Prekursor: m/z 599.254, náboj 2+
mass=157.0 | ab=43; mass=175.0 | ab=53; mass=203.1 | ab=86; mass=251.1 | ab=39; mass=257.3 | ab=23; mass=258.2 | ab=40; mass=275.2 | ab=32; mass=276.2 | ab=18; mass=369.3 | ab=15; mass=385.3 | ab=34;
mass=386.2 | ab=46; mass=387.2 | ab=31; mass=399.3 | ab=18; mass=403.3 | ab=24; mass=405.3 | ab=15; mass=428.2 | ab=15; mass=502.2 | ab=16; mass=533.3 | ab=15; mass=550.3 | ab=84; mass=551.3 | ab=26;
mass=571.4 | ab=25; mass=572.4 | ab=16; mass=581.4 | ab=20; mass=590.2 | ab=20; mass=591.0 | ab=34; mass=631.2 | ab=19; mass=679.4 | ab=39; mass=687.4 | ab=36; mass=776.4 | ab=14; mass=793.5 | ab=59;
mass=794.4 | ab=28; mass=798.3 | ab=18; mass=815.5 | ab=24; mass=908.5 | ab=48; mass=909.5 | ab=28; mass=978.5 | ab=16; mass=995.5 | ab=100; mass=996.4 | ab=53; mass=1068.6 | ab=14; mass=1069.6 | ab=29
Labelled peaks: {"275.2": "y2", "403.3": "y3", "550.3": "y4", "679.4": "y5", "793.5": "y6", "908.5": "y7", "995.5": "y8", "203.1": "b2", "405.3": "b4", "257.3": "y2-H2O", "258.2": "y2-NH3", "385.3": "y3-H2O", "386.2": "y3-NH3", "533.3": "y4-NH3", "776.4": "y6-NH3", "978.5": "y8-NH3", "502.2": "b5-NH3", "631.2": "b6-NH3", "175.0": "a2", "590.2": "precursor-H2O^2", "551.3": "y4 iso1", "794.4": "y6 iso1", "909.5": "y7 iso1", "996.4": "y8 iso1"}
Matches:
  SDSDNEFQQK [secure]
Modifications: none
Elemental formula: C48H72N14O22
Share of listed intensity explained: 70%
Bond coverage: 7 of 9
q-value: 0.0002
Observed mass: 1196.493 Da
Order taken from the database: S1-D2, Q9-K10

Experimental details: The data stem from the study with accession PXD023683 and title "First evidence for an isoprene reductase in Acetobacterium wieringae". Conditions of this sample: organism: enrichment culture (Acetobacterium wieringae and Comamonas sp.); material: cells; medium: H2/bicarbonate minimal medium; treatment: no isoprene; time: 10 days. Digestion of the proteins employed trypsin. The measurements used Orbitrap Fusion Lumos as the mass spectrometer and HCD for fragmentation. Fragment tolerance: 0.5 m/z.